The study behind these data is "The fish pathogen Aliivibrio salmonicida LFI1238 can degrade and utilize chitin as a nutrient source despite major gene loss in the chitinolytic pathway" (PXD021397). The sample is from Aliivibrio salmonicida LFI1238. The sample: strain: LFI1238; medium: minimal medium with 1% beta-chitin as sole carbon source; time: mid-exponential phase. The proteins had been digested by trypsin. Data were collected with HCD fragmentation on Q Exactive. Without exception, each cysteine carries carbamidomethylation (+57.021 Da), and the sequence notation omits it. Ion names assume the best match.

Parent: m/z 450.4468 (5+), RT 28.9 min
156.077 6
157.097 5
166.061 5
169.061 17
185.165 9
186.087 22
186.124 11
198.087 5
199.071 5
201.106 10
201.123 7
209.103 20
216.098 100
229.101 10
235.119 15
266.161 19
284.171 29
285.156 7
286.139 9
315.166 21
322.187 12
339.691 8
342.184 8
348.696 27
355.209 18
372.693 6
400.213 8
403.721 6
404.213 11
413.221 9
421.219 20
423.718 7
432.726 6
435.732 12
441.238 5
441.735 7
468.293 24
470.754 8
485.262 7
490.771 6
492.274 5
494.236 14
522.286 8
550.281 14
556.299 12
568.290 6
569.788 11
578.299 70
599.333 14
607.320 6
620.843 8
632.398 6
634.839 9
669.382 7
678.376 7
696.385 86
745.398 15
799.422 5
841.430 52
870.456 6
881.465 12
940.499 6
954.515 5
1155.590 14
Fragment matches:
157.097	int(VG)
186.087	int(GQ)
198.087	b2-H2O
199.071	b2-NH3
201.106	int(PM-CO)
209.103	int(HA)
216.098	b2
229.101	int(PM)
235.119	int(PH)
266.161	y2-H2O
284.171	y2
285.156	int(VGQ)
286.139	int(IGD)
315.166	b3
322.187	int(IHA)
342.184	int(PML)
348.696	y6^2
355.209	y3
400.213	b7^2
404.213	y7-NH3^2
413.221	int(PMLA)
432.726	y8-NH3^2
435.732	b8^2
441.238	y8^2
468.293	y4
485.262	int(PHIH)
490.771	y9^2
492.274	b9^2
550.281	int(PMLAH)
556.299	int(PHIHA)
569.788	b11-NH3^2
578.299	b11^2
599.333	y5
634.839	b12^2
669.382	int(PHIHAI)
678.376	y19^3
696.385	y6
799.422	b7
870.456	b8
881.465	y8
1155.590	b11
Plausible peptides:
- TNVPHIHAIGDIVGQPMLAHK (0.99)
Modified residues: none; Elemental formula: C100H162N30O27S; Calculated monoisotopic mass: 2247.1946 Da; Precursor error: +1.3 ppm; Matched intensity: 75%; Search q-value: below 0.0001; Source protein: Dihydrolipoyl dehydrogenase (lpdA, B6ELF5); Stretches of unproven order: T1-N2, P4-H7, G10-D11, G14-Q15, H20-K21